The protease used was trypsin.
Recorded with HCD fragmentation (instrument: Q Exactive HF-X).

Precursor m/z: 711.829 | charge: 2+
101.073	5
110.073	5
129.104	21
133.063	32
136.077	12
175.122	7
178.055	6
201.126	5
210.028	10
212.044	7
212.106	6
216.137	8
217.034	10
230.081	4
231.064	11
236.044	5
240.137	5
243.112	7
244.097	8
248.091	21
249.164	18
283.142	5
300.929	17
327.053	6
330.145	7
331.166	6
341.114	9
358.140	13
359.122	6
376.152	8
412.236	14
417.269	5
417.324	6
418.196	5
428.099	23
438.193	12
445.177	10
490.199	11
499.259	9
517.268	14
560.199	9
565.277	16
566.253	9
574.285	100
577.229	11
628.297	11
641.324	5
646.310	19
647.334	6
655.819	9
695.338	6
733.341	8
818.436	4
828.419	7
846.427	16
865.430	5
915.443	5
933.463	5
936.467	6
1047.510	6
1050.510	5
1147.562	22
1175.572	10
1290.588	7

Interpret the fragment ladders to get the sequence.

The 2+ precursor at m/z 711.829 corresponds to a neutral mass of 1421.643 Da.

y-ion ladder, read starting at the C-terminus, from H2O plus a proton (19.018):
y1 133.063: +114.045 = N
y2 248.091: +115.028 = D
y3 376.152: +128.061 = Q
y4 490.199: +114.047 = N
y5 577.229: +87.030 = S
Going from the last y ion to the whole peptide (MH+): 845.42 = a gap (residues unknown)

b ions in order from the N-terminus, measured from a proton (1.007):
b2 216.137: +215.130 = a gap, perhaps K + S
b3 331.166: +115.029 = D
b4 418.196: +87.030 = S
b5 517.268: +99.072 = V
b6 646.310: +129.042 = E
b7 733.341: +87.031 = S
b8 846.427: +113.086 = L/I
b9 933.463: +87.036 = S
b10 1047.510: +114.047 = N
b11 1175.572: +128.062 = Q
b12 1290.588: +115.016 = D
Difference between MH+ less water and the last b ion: 114.05 = N

These steps get as far as {215.130}DSVESLSNQDN, leaving the gaps open. L stands for leucine or isoleucine, which have the same mass.

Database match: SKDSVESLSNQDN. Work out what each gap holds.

215.130 = SK (calculated 215.127)
The peptide's calculated mass is 1421.627 Da.

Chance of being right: 0.99
Assigned peaks: 101.073: imm(Q), 133.063: y1, 216.137: b2, 230.081: y2-H2O, 231.064: y2-NH3, 248.091: y2, 330.145: int(SNQ), 331.166: b3, 358.140: y3-H2O, 359.122: y3-NH3, 376.152: y3, 418.196: b4, 445.177: int(SNQD), 490.199: y4, 499.259: b5-H2O, 517.268: b5, 560.199: y5-NH3, 577.229: y5, 628.297: b6-H2O, 646.310: b6, 733.341: b7, 818.436: a8, 828.419: b8-H2O, 846.427: b8, 915.443: b9-H2O, 933.463: b9, 1047.510: b10, 1175.572: b11, 1290.588: b12